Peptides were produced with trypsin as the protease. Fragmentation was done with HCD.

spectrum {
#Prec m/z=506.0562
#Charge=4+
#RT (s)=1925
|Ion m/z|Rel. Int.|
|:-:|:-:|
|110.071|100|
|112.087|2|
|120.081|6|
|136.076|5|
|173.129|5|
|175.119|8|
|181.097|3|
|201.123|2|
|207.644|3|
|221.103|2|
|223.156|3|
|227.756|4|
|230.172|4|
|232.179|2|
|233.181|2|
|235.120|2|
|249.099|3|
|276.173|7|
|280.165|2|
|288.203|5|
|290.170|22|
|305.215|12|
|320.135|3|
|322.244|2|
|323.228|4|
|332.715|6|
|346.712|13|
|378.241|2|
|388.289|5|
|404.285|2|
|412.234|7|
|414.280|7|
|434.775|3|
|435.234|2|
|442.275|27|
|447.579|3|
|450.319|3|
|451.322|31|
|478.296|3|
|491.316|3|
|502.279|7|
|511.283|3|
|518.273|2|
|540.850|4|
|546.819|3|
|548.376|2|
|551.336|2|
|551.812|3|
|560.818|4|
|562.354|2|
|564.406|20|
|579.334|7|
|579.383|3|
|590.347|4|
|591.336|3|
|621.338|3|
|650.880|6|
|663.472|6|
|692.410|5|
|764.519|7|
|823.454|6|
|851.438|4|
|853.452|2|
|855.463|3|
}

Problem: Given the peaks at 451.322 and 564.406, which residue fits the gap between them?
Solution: Gap: 113.084 | Match: leucine or isoleucine (L/I) | Residue mass: 113.084

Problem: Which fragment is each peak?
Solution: immonium H at 110.071; y1 at 451.322; b1 at 442.275; b2^2+ at 290.170; y2 at 564.406; b3^2+ at 346.712; cleaved tag at 305.215; b4^2+ at 412.234; b2 at 579.334; y4 at 764.519; a1 at 414.280; b6-H2O^2+ at 502.279; y3 at 663.472; b4 at 823.454; b3 at 692.410; int(TV-CO) at 173.129; b7^2+ at 560.818; b6^2+ at 511.283; b7-H2O^2+ at 551.812; int(PTVH) at 435.234; a2 at 551.336; int(TV) at 201.123

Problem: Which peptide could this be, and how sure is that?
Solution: [TMTpro]-HHIMPTVHTVLK[TMTpro], very strong

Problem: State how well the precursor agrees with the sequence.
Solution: Theory gives m/z 506.0548; the error is then +2.8 ppm.

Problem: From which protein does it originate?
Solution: Activity-dependent neuroprotector homeobox protein 2 (ADNP2, Q6IQ32), residues 898 to 909.

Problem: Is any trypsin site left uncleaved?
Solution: No.